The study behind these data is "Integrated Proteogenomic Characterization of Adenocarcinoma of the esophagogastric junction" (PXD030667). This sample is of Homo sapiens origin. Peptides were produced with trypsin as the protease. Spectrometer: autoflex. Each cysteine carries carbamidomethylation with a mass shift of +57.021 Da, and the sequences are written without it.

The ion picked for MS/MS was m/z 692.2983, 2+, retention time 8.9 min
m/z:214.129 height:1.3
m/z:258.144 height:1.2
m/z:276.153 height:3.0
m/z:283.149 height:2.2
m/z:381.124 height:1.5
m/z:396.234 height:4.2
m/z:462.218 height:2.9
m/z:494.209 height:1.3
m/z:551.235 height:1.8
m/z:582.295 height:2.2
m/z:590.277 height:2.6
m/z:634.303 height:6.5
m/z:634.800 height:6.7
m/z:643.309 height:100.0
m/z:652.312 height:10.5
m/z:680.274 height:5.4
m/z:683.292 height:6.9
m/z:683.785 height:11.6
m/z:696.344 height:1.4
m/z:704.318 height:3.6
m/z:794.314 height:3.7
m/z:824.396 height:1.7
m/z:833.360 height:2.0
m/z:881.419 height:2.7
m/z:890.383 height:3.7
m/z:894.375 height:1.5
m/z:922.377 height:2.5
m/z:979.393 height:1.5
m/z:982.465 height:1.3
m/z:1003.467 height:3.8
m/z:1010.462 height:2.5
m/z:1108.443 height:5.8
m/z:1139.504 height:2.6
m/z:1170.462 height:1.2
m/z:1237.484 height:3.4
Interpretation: RGS(ph)IGENQGEEK, 99%
Modified residues: phosphorylation on S3; Theoretical neutral mass: 1382.5827 Da; Bond coverage: 10 of 11; Observed mass: 1382.582 Da
Peaks accounted for:
643.309  precursor-H3PO4^2
683.785  precursor-NH3^2
683.292  precursor-H2O^2
1108.443  b10
680.274  b6
396.234  b4-H3PO4
1003.467  y9
890.383  y8
794.314  b7
704.318  y6
1237.484  b11
276.153  y2
462.218  y4
881.419  b9-H3PO4
1139.504  b11-H3PO4
590.277  y5
922.377  b8
1010.462  b10-H3PO4
582.295  b6-H3PO4
283.149  b3-H3PO4
833.360  y7
551.235  b5
824.396  b8-H3PO4
894.375  a8
381.124  b3
979.393  b9
696.344  b7-H3PO4
214.129  b2
494.209  b4
258.144  y2-H2O
1170.462  y10